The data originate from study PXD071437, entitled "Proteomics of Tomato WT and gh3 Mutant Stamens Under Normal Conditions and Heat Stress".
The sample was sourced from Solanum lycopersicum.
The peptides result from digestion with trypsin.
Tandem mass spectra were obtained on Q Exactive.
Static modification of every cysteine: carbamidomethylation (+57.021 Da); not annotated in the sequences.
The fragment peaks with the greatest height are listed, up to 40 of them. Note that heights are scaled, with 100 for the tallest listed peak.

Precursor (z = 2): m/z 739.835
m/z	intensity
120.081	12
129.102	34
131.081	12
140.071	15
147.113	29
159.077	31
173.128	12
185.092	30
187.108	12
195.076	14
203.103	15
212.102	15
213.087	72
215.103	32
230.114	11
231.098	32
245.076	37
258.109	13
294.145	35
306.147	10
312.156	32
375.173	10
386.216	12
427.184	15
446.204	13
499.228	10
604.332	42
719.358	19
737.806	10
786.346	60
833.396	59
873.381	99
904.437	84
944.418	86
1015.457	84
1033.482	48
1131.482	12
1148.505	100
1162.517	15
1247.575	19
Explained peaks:
- immonium F, 120.081
- a2+, 131.081
- b2+, 159.077
- b3-H2O+, 212.102
- b3+, 230.114
- ASF internal, 306.147
- y3+, 386.216
- b5-H2O+, 446.204
- y11-H2O++, 499.228
- y8+, 786.346
- y9+, 873.381
- y10+, 944.418
- y11+, 1015.457
- y12+, 1162.517
Proposed peptides: {"SAASFAASGGGNDNPR": "very strong, 99%"}
Formula: C59H91N21O24 | Matched intensity: 36% | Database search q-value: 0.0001 | Protein match: HMA domain-containing protein (A0A3Q7ER36) | Location: 95-110 | Protein's organism: Solanum lycopersicum | Measured neutral mass: 1477.655 Da
Likely also present: ETVDEANDSQELK (2+, m/z 739.34): y1+ 147.113, b2+ 231.098, y5+ 604.332, y6+ 719.358, y7+ 833.396, y8+ 904.437, y9+ 1033.482, y10+ 1148.505, y11+ 1247.575